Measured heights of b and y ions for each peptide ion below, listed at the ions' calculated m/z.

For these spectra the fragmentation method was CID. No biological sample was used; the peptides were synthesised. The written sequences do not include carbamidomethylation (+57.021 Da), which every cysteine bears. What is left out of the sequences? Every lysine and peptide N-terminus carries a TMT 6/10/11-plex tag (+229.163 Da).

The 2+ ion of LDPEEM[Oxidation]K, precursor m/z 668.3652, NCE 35
458.281/100.0 b2
878.449/61.0 y5
813.419/8.0 b5
343.254/6.0 b1
652.354/5.0 y3
993.476/5.0 y6
523.311/4.0 y2
684.377/4.0 b4
376.276/3.0 y1
960.455/1.0 b6

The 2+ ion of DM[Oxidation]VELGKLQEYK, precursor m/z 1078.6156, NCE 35
906.521/100.0 y11^2
1436.888/40.0 y8
909.524/39.0 y5
539.339/37.0 y2
1323.804/36.0 y7
668.382/28.0 y3
720.344/27.0 b4
376.276/22.0 y1
718.948/19.0 y8^2
796.440/19.0 y4
1565.930/16.0 y9
890.981/15.0 b11^2
1266.782/15.0 y6
1488.850/15.0 b9
833.428/14.0 b5
1247.707/14.0 b7
1360.791/14.0 b8
1780.956/14.0 b11
1617.892/13.0 b10
1812.034/12.0 y11
591.301/6.0 b3
662.405/6.0 y7^2
783.469/6.0 y9^2
890.449/6.0 b6
345.197/5.0 b1
809.450/4.0 b10^2
492.233/2.0 b2
633.895/2.0 y6^2
744.928/2.0 b9^2
1664.999/1.0 y10

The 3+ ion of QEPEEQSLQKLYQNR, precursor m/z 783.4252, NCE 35
931.502/100.0 y13^2
487.271/86.4 b2
1087.578/59.1 b14^2
828.454/45.5 b10^2
713.367/36.4 b4
884.996/34.1 b11^2
753.933/31.8 y10^2
842.409/31.8 b5
358.229/29.5 b1
818.454/27.3 y11^2
580.284/22.7 y4
996.023/22.7 y14^2
693.368/20.5 y5
966.528/20.5 b12^2
1050.626/15.9 y6
1030.557/13.6 b13^2
589.846/11.4 y7^2
970.468/11.4 b6
1057.500/11.4 b7
646.388/9.1 y8^2
689.904/9.1 y9^2
1178.684/9.1 y7
417.220/6.8 y3
1170.584/6.8 b8
1298.643/6.8 b9
525.817/4.5 y6^2
584.324/4.5 b3
1378.800/4.5 y9
882.976/2.3 y12^2
1291.768/2.3 y8

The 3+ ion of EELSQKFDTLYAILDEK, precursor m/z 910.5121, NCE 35
718.395/100.0 b8^2
942.511/79.0 b12^2
825.461/60.0 b10^2
999.053/55.0 b13^2
505.318/38.0 y2
1113.109/36.0 b15^2
1294.746/35.0 y9
733.429/34.0 y4
768.919/31.0 b9^2
620.345/27.0 y3
846.513/24.0 y5
1055.595/24.0 b14^2
1080.614/19.0 y7
816.430/17.0 b5
917.551/13.0 y6
376.276/11.0 y1
1121.640/10.0 y15^2
587.348/9.0 b6^2
1186.162/9.0 y16^2
1065.098/8.0 y14^2
1177.630/8.0 b16^2
488.255/7.0 b2
1193.698/6.0 y8
660.882/5.0 b7^2
957.553/5.0 y12^2
601.339/4.0 b3
359.213/3.0 b1
688.371/3.0 b4
1021.582/3.0 y13^2
1409.773/3.0 y10
647.876/2.0 y9^2
705.390/2.0 y10^2
1435.783/2.0 b8
1556.841/2.0 y11
1649.915/2.0 b10
1320.756/1.0 b7

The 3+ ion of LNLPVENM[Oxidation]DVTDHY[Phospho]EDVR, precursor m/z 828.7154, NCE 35
1105.979/100.0 b16^2
274.187/25.0 y2
570.381/13.0 b3
766.502/10.0 b5
895.545/7.0 b6
1155.514/6.0 b17^2
607.248/5.0 y9^2
1048.466/5.0 b15^2
1114.420/5.0 y8
457.297/4.0 b2
761.287/4.0 y5
898.345/4.0 y6
1013.372/4.0 y7
1156.623/4.0 b8
1271.650/4.0 b9
343.254/3.0 b1
557.714/3.0 y8^2
664.761/3.0 y10^2
738.279/3.0 y11^2
795.301/3.0 y12^2
1370.719/3.0 b10
449.676/2.0 y6^2
1009.588/2.0 b7
1014.424/2.0 y16^2
1071.446/2.0 y17^2
389.214/1.0 y3
507.190/1.0 y7^2
667.434/1.0 b4
862.430/1.0 b13^2
957.882/1.0 y15^2
983.945/1.0 b14^2
1213.489/1.0 y9
1328.516/1.0 y10
1586.793/1.0 b12

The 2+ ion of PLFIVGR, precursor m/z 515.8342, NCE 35
700.460/100.0 b4
799.528/79.0 b5
587.375/75.0 b3
856.549/53.0 b6
591.361/43.0 y5
440.307/36.0 b2
444.293/23.0 y4
175.119/22.0 y1
704.445/19.0 y6
331.209/11.0 y3
232.140/7.0 y2
296.184/2.0 y5^2

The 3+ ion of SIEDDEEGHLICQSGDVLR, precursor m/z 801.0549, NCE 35
621.278/100.0 b9^2
677.848/91.0 y12^2
1047.525/61.0 y9
934.441/52.0 y8
734.362/33.0 b11^2
789.383/27.0 b5
1007.947/27.0 b16^2
1104.489/24.0 b8
742.370/22.0 y13^2
1160.609/21.0 y10
674.356/15.0 b4
387.271/12.0 y3
646.352/12.0 y6
649.338/11.0 y11^2
774.410/11.0 y7
918.425/11.0 b6
1114.023/11.0 b18^2
559.329/10.0 b3
864.404/10.0 y15^2
1057.481/9.0 b17^2
878.406/6.0 b13^2
921.918/5.0 y16^2
814.377/4.0 b12^2
950.433/4.0 b15^2
1241.548/4.0 b9
986.439/3.0 y17^2
1354.632/3.0 b10
430.286/2.0 b2
467.724/2.0 y8^2
502.298/2.0 y4
524.266/2.0 y9^2
1042.981/2.0 y18^2
1467.716/2.0 b11
288.203/1.0 y2
580.808/1.0 y10^2
1297.668/1.0 y11

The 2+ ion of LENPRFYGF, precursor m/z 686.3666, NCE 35
586.340/100.0 b3
472.297/88.0 b2
900.436/66.0 y7
786.393/59.0 y6
420.250/58.0 b5^2
1029.479/42.0 y8
603.827/35.0 b8^2
343.254/29.0 b1
575.316/14.0 b7^2
493.785/12.0 b6^2
386.171/6.0 y3
839.494/5.0 b5
223.108/4.0 y2
515.243/3.0 y8^2
533.239/3.0 y4
689.341/2.0 y5
450.722/1.0 y7^2
1149.625/1.0 b7
1206.647/1.0 b8

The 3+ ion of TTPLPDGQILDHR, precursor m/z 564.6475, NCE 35
642.402/100.0 b4
525.770/60.0 y9^2
540.289/47.0 y4
419.730/26.0 y7^2
432.266/20.0 b2
653.373/20.0 y5
427.205/17.0 y3
312.178/15.0 y2
854.482/12.0 b6
1039.562/11.0 b8
1050.533/10.0 y9
838.453/6.0 y7
270.648/5.0 y4^2
327.190/5.0 y5^2
953.480/5.0 y8
759.412/4.0 b12^2
781.432/4.0 y6
529.318/3.0 b3
739.455/3.0 b5
911.504/3.0 b7
175.119/2.0 y1
477.244/2.0 y8^2
630.838/2.0 y11^2
391.219/1.0 y6^2

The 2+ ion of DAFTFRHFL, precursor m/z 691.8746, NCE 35
626.327/100.0 b8^2
1038.552/96.5 y8
967.515/75.9 y7
345.197/65.5 b1
484.264/51.7 b6^2
416.234/44.8 b2
552.793/36.2 b7^2
664.350/34.5 b4
563.303/24.1 b3
820.446/20.7 y6
572.330/17.2 y4
811.419/17.2 b5
719.399/12.1 y5
279.170/5.2 y2
286.669/3.4 y4^2
519.780/3.4 y8^2
1104.579/3.4 b7

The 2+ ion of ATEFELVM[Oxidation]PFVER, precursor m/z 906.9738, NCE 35
1019.561/100.0 b7
531.298/66.7 b3
807.409/66.7 b5
647.351/33.3 y5
920.493/33.3 b6
1166.596/33.3 b8

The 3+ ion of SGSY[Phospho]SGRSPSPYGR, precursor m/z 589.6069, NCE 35
676.341/100.0 y6
502.724/86.0 b7^2
763.373/67.0 y7
796.851/53.0 b13^2
492.257/45.0 y4
532.268/45.0 y10^2
546.240/35.0 b8^2
768.340/28.0 b12^2
579.289/27.0 y5
488.752/24.0 y9^2
460.241/20.0 y8^2
638.282/18.0 b10^2
725.809/15.0 y13^2
848.339/14.0 b6
791.317/9.0 b5
594.766/8.0 b9^2
461.256/7.0 b3
317.202/6.0 b1
704.285/6.0 b4
232.140/4.0 y2
374.224/4.0 b2
395.204/4.0 y3
686.808/4.0 b11^2
697.298/4.0 y12^2
175.119/3.0 y1
338.674/3.0 y6^2
382.190/3.0 y7^2
246.632/2.0 y4^2
653.782/2.0 y11^2
1004.440/2.0 b7
198.106/1.0 y3^2
290.148/1.0 y5^2